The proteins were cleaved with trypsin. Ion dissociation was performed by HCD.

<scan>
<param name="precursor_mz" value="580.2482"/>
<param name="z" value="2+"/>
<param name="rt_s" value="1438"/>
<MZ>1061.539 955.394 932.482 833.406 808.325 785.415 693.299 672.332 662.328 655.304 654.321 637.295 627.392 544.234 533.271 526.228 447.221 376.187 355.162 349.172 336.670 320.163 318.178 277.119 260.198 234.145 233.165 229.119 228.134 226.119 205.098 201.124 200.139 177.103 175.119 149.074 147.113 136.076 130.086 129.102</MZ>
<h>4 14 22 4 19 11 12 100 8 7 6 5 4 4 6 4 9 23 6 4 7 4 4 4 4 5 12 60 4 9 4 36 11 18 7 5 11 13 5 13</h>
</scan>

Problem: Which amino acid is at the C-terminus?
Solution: R (arginine).

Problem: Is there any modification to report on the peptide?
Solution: Yes. Present: carbamidomethylation on C5.

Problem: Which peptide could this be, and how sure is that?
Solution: GFFDC(+57.02)TQER
Confidence in the match: secure
Other possibilities: nothing close

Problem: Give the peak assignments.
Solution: y_1 at 175.119, a_2 at 177.103, b_2 at 205.098, y_4 at 533.271, y_5 at 693.299, y_6 at 808.325, y_7 at 955.394

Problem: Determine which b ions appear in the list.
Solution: b2.

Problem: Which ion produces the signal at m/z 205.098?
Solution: At m/z 205.098 the ion is b_2, which denotes the first 2 residues (GF), charge 1+.

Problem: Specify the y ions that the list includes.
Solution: y1, y4, y5, y6 and y7.

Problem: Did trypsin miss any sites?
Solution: None.